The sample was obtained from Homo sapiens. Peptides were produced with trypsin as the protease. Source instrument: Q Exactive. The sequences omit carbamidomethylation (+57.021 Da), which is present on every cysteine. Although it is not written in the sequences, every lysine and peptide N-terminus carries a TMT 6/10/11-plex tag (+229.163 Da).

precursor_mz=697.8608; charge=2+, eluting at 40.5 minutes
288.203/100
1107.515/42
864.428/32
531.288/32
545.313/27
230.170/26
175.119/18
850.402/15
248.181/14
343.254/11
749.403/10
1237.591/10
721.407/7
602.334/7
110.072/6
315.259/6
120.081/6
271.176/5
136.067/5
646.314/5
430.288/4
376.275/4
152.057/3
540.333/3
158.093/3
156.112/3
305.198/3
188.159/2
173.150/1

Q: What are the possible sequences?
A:
#1 LSDGDMTSALR	firm

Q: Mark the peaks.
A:
175.12 → y1
288.20 → y2
850.40 → y8
343.25 → b1
430.29 → b2
545.31 → b3
602.33 → b4
1107.52 → b9
158.09 → y1-NH3
271.18 → y2-NH3
315.26 → a1
230.17 → intact tag

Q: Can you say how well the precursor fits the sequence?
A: With a calculated m/z of 697.8610, the error comes to -0.3 ppm.

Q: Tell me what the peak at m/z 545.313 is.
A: The signal at m/z 545.313 is annotated b3: the first 3 residues (LSD), charge 1+.